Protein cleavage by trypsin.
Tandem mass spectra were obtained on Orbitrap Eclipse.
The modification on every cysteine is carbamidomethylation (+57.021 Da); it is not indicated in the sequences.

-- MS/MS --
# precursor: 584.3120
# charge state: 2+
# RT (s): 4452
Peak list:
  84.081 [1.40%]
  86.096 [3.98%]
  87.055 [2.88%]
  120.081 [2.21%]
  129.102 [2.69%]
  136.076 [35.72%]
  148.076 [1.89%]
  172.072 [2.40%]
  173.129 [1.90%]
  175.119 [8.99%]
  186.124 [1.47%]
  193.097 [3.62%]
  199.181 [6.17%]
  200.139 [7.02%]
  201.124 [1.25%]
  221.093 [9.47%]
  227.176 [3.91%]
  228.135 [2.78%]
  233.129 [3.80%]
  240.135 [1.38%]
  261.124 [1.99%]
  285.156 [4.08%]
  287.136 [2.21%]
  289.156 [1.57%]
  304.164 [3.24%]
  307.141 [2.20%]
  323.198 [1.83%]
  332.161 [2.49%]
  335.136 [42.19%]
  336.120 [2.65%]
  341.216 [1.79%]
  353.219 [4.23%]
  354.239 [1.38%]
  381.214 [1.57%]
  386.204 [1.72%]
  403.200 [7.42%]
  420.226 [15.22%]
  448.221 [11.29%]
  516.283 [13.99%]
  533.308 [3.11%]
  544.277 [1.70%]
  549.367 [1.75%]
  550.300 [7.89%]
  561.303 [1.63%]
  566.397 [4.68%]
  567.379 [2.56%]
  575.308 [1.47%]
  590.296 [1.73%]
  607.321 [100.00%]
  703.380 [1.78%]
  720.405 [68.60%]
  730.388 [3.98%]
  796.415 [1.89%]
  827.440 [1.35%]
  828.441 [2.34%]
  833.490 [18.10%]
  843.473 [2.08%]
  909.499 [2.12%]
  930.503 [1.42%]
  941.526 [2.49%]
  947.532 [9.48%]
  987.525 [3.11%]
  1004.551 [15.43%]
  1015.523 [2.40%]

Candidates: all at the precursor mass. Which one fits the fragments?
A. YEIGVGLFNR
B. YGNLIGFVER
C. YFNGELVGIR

B fits best. b and y ion matches: 2 for A, 12 for B and 2 for C.

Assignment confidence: 99%
Labelled peaks: 86.096 is imm. L/I, 87.055 is imm. N, 120.081 is imm. F, 136.076 is imm. Y, 172.072 is int(GN), 175.119 is y1, 193.097 is a2, 199.181 is int(LI-CO), 200.139 is int(NL-CO), 221.093 is b2, 227.176 is int(LI), 228.135 is int(NL), 285.156 is int(GNL), 287.136 is y2-NH3, 304.164 is y2, 307.141 is a3, 335.136 is b3, 341.216 is int(NLI), 386.204 is y3-NH3, 420.226 is a4, 448.221 is b4, 533.308 is a5, 544.277 is b5-NH3, 550.300 is y4, 561.303 is b5, 575.308 is prec-H2O++, 590.296 is y5-NH3, 607.321 is y5, 703.380 is y6-NH3, 720.405 is y6, 833.490 is y7, 930.503 is y8-NH3, 947.532 is y8, 987.525 is y9-NH3, 1004.551 is y9